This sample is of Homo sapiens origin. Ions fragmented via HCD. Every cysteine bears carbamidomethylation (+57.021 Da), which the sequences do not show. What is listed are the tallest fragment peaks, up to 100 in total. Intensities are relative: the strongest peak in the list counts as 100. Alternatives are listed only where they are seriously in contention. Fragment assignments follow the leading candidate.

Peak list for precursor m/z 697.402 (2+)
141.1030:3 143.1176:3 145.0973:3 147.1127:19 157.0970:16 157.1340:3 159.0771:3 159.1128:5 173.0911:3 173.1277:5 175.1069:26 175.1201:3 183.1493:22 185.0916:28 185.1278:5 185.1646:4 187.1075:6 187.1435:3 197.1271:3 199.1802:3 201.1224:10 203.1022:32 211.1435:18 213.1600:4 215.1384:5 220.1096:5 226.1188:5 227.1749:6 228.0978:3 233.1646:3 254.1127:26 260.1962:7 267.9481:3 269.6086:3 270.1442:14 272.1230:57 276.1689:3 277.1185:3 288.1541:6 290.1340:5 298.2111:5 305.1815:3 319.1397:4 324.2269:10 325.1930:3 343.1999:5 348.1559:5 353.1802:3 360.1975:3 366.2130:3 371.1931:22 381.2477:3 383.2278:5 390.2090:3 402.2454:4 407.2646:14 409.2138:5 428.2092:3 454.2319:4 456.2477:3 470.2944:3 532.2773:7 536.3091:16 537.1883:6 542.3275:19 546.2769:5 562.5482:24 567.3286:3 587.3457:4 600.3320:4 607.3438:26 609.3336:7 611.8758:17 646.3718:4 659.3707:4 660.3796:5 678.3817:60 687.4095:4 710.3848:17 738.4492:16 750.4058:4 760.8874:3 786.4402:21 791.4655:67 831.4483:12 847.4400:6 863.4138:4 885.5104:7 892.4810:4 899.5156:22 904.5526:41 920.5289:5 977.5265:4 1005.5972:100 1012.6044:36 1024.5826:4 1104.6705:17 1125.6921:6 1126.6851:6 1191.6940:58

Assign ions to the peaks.
1005.5972 (y9) | 791.4655 (y7) | 678.3817 (y6) | 1191.6940 (y11) | 272.1230 (b3-H2O) | 904.5526 (y8) | 203.1022 (b2) | 185.0916 (b2-H2O) | 175.1069 (a2) | 607.3438 (y5) | 371.1931 (b4-H2O) | 147.1127 (y1) | 1104.6705 (y10) | 536.3091 (y4) | 407.2646 (y3) | 270.1442 (int. TSV-H2O) | 201.1224 (int. VT) | 260.1962 (y2) | 227.1749 (int. LL) | 187.1075 (int. SV) | 288.1541 (int. TSV) | 215.1384 (int. TL) | 159.1128 (int. SV-CO) | 290.1340 (b3) | 348.1559 (int. AEF) | 298.2111 (int. LLA) | 185.1278 (int. LA) | 173.1277 (int. VT-CO) | 587.3457 (y11-H2O(2+)) | 187.1435 (int. TL-CO) | 197.1271 (int. TL-H2O) | 157.1340 (int. LA-CO) | 199.1802 (int. LL-CO) | 277.1185 (int. EF)

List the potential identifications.
TTSVTLLAAEFLK
Probability correct: 99%

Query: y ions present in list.
y1, y2, y3, y4, y5, y6, y7, y8, y9, y10 and y11.

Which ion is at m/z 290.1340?
You are looking at b3 at m/z 290.1340, which corresponds to the first 3 residues (TTS), charge 1+.

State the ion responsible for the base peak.
m/z 1005.5972 corresponds to y9, i.e. the last 9 residues (TLLAAEFLK), charge 1+.